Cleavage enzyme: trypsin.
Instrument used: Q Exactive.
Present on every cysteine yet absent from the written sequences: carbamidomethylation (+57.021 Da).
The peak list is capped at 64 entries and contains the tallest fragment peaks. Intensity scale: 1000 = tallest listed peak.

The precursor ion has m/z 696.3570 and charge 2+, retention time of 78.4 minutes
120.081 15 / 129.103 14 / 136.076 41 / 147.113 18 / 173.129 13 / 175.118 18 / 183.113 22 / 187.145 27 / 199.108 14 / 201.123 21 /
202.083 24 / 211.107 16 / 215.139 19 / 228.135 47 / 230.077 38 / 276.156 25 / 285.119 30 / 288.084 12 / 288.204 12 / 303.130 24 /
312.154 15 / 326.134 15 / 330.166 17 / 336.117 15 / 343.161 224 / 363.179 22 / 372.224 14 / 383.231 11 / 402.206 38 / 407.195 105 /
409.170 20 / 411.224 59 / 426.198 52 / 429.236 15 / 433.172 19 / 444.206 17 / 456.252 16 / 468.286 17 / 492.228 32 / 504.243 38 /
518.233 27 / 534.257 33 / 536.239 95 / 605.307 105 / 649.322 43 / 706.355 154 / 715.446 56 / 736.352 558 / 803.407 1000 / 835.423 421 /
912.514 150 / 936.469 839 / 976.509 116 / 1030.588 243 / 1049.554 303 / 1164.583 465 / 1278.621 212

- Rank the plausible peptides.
  INN[Deamidated]LTVSLEMEK
Conf.: 99%

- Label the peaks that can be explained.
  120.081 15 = none / 129.103 14 = y(1)-H2O / 136.076 41 = none / 147.113 18 = y(1) / 173.129 13 = TV-CO internal / 175.118 18 = none / 183.113 22 = TV-H2O internal / 187.145 27 = LT-CO internal / 199.108 14 = none / 201.123 21 = TV internal /
202.083 24 = NN[Deamidated]-CO internal / 211.107 16 = b(2)-NH3 / 215.139 19 = LT internal / 228.135 47 = b(2) / 230.077 38 = NN[Deamidated] internal / 276.156 25 = y(2) / 285.119 30 = none / 288.084 12 = none / 288.204 12 = none / 303.130 24 = none /
312.154 15 = N[Deamidated]LT-H2O internal / 326.134 15 = b(3)-NH3 / 330.166 17 = N[Deamidated]LT internal / 336.117 15 = none / 343.161 224 = b(3) / 363.179 22 = none / 372.224 14 = none / 383.231 11 = none / 402.206 38 = none / 407.195 105 = y(3) /
409.170 20 = none / 411.224 59 = none / 426.198 52 = none / 429.236 15 = N[Deamidated]LTV internal / 433.172 19 = none / 444.206 17 = NN[Deamidated]LT internal / 456.252 16 = none / 468.286 17 = none / 492.228 32 = none / 504.243 38 = none /
518.233 27 = y(4)-H2O / 534.257 33 = none / 536.239 95 = y(4) / 605.307 105 = none / 649.322 43 = y(5) / 706.355 154 = none / 715.446 56 = none / 736.352 558 = y(6) / 803.407 1000 = none / 835.423 421 = y(7) /
912.514 150 = none / 936.469 839 = y(8) / 976.509 116 = none / 1030.588 243 = none / 1049.554 303 = y(9) / 1164.583 465 = y(10) / 1278.621 212 = y(11)

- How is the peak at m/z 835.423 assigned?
  The ion y(7) gives the peak at m/z 835.423; it corresponds to the last 7 residues (VSLEMEK), charge 1+.

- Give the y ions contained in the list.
  y1, y2, y3, y4, y5, y6, y7, y8, y9, y10 and y11.

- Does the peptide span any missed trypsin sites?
  The peptide contains none.

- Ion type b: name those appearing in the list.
  b2 and b3.